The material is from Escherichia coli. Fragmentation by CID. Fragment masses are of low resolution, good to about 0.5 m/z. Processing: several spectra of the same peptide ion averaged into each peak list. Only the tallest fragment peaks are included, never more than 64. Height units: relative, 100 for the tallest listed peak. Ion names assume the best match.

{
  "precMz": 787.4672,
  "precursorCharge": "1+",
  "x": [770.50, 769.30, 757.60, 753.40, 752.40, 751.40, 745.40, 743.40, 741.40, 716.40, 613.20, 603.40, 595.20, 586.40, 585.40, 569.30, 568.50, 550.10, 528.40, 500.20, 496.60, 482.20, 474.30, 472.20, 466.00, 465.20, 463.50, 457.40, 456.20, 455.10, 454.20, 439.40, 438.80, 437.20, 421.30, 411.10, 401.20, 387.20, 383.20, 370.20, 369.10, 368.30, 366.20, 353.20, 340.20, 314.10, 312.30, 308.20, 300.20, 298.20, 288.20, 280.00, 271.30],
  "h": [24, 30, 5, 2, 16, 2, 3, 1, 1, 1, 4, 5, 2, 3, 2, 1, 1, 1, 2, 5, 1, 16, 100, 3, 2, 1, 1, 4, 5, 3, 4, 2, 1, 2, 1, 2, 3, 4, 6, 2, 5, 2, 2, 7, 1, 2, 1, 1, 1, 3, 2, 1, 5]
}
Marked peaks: y4 = 474.30, b4-H2O = 383.20, b5-H2O = 482.20, parent-H2O = 769.30
Candidates, best first:
1. AIESVIR, confident, 99%
Intensity explained: 49%; Bond coverage: 1 of 6; Source protein: Pyruvate dehydrogenase E1 component (aceE, P0AFG8); Protein positions: 20-26; Organism: Escherichia coli